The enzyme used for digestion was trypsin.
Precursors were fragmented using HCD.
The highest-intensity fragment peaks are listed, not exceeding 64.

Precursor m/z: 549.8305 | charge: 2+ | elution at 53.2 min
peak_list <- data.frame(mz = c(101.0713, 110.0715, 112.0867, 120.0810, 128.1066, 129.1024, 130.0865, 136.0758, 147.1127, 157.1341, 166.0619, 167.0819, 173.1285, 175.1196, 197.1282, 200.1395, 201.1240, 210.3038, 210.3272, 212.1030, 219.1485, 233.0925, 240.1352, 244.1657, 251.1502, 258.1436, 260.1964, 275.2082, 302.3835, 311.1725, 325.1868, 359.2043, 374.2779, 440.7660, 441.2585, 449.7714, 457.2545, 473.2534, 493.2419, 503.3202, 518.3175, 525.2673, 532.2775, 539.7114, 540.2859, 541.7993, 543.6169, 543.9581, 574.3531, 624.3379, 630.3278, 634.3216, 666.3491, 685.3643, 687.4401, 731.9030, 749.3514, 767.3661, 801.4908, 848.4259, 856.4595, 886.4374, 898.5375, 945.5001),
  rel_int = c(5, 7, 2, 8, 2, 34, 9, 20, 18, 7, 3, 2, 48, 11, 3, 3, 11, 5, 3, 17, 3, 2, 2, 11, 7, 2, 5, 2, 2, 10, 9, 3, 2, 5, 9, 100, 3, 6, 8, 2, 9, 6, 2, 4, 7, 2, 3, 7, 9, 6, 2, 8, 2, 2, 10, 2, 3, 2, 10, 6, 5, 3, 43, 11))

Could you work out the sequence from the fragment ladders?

Precursor record: m/z 549.8305 | charge 2+ | neutral mass 1097.646 Da.

y series, C-terminal residue first, counted from water plus a proton (19.018):
y1 147.1127: +128.0949 = K
y2 275.2082: +128.0955 = K
y3 374.2779: +99.0697 = V
y4 503.3202: +129.0423 = E
y5 574.3531: +71.0329 = A
y6 687.4401: +113.0870 = L/I
y7 801.4908: +114.0507 = N
y8 898.5375: +97.0467 = P
Remainder from the last y ion to MH+: 200.12 = perhaps L/I + S, or T + V (order unknown)

Partial sequence: [200.12]PNLAEVKK. Read L as L or I.

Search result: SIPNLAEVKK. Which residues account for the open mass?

SI weighs 200.116, for the gap of 200.12.
Its calculated mass is 1097.644 Da, and the precursor gives 1097.646.

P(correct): 99%
Matched peaks: 129.1024 (y1-H2O+); 130.0865 (y1-NH3+); 147.1127 (y1+); 173.1285 (a2+); 201.1240 (b2+); 212.1030 (int(PN)); 275.2082 (y2+); 325.1868 (int(IPN)); 374.2779 (y3+); 440.7660 (y8-H2O++); 441.2585 (y8-NH3++); 449.7714 (y8++); 503.3202 (y4+); 525.2673 (int(PNLAE)); 574.3531 (y5+); 624.3379 (int(PNLAEV)); 687.4401 (y6+); 801.4908 (y7+); 898.5375 (y8+)